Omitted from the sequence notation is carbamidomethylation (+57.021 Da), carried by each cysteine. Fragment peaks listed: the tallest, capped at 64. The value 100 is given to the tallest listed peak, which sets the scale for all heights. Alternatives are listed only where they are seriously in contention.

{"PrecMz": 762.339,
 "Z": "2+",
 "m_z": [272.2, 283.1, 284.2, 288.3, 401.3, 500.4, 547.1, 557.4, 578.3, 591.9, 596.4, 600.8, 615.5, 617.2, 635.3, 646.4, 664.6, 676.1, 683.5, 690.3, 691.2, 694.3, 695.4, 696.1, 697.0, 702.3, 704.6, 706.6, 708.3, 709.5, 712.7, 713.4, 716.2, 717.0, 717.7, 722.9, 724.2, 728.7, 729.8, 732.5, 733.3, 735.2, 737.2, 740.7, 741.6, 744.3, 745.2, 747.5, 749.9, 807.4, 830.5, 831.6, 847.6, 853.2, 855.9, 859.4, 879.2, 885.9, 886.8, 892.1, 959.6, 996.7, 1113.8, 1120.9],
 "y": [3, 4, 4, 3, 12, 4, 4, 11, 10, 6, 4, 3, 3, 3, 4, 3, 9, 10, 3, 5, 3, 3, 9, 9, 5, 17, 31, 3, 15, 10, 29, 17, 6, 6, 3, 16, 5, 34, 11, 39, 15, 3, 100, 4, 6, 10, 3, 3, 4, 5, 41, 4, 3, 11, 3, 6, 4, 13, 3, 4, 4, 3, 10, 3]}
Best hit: ENS[Phospho]PGEGASDVLLR (secure)
Formula: C59H99N18O27P; Theoretical neutral mass: 1522.6665 Da; Matched intensity: 26%; Cleavages seen: 8 of 13; Neutral mass: 1522.663 Da; Order not fixed by the main ion series: E1-S3, P4-G5, G7-A8, L13-R14
Matched peaks:
288.3 y2
401.3 y3
500.4 y4
547.1 b5-H2O
557.4 y11^2
596.4 b6-H3PO4
615.5 y5
676.1 b6-H2O
694.3 b6
702.3 y6
713.4 precursor-H3PO4^2
724.2 b8-H3PO4
733.3 b7-H2O
830.5 y8
831.6 y8+i
959.6 y9
1113.8 y11

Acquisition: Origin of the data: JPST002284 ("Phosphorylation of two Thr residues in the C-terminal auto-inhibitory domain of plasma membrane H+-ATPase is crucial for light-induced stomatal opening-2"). The sample originates from Arabidopsis thaliana. Sample conditions: material: guard cell protoplasts; extract: phosphopeptide enrichment (HAMMOC titania). enzyme=trypsin. Tandem mass spectra were obtained on LTQ Orbitrap. Fragment tolerance: 0.5 m/z.